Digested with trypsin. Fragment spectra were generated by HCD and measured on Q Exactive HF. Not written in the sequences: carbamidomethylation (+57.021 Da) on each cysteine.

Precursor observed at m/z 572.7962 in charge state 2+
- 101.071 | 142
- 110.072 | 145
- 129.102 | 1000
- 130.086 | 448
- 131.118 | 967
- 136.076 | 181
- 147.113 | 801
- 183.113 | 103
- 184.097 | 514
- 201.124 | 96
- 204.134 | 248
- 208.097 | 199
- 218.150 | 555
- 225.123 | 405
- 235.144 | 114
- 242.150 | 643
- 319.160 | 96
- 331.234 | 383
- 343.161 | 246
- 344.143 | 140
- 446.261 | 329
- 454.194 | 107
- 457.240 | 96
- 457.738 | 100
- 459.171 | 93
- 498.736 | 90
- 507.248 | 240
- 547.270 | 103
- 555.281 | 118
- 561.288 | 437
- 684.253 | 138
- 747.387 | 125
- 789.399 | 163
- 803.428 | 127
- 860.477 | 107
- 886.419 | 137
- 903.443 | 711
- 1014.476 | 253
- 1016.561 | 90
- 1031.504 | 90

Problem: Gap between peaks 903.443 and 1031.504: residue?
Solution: Here the gap is 128.061, a match for glutamine (Q) with its residue mass of 128.059.

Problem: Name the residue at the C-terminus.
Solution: Residue: lysine (K).

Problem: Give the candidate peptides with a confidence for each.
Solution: IQNK(+100.02)DDLAK
Confidence: fairly confident, 90%

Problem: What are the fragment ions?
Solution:
  101.071 imm. Q
  129.102 y1-H2O
  130.086 y1-NH3
  147.113 y1
  201.124 y2-NH3
  218.150 y2
  225.123 b2-NH3
  242.150 b2
  331.234 y3
  343.161 int(NK(+100.02))
  344.143 int(K(+100.02)D)
  446.261 y4
  459.171 int(K(+100.02)DD)
  507.248 y8-H2O²⁺
  561.288 y5
  789.399 y6
  886.419 y7-NH3
  903.443 y7
  1014.476 y8-NH3
  1031.504 y8